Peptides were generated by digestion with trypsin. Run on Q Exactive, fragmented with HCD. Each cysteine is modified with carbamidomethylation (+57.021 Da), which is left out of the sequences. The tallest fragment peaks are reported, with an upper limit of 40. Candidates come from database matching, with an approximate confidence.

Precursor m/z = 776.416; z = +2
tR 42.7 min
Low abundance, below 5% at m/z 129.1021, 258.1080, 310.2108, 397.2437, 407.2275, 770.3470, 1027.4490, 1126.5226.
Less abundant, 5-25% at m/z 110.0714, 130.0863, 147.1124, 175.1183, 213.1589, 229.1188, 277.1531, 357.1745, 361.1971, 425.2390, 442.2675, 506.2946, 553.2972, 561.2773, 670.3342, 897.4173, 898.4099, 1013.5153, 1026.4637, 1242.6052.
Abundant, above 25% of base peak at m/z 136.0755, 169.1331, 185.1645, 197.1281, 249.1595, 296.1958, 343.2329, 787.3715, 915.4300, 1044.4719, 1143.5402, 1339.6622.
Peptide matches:
- VIPVVEQPEAEWR (prob. 99%)
PTMs: none; Formula: C71H110N18O21; Theoretical neutral mass: 1550.8093 Da; Measured neutral mass: 1550.817 Da
What each peak is: 175.1183 is y1, 361.1971 is y2, 561.2773 is y4, 787.3715 is y6, 915.4300 is y7, 1044.4719 is y8, 1143.5402 is y9, 1242.6052 is y10, 1339.6622 is y11, 670.3342 is y11++, 213.1589 is b2, 310.2108 is b3, 770.3470 is y6-NH3, 897.4173 is y7-H2O, 898.4099 is y7-NH3, 1026.4637 is y8-H2O, 1027.4490 is y8-NH3, 1126.5226 is y9-NH3, 185.1645 is a2, 169.1331 is int. PV-CO, 197.1281 is int. PV, 229.1188 is int. VE, 258.1080 is int. EQ, 296.1958 is int. PVV, 357.1745 is int. VEQ, 425.2390 is int. PVVE, 553.2972 is int. PVVEQ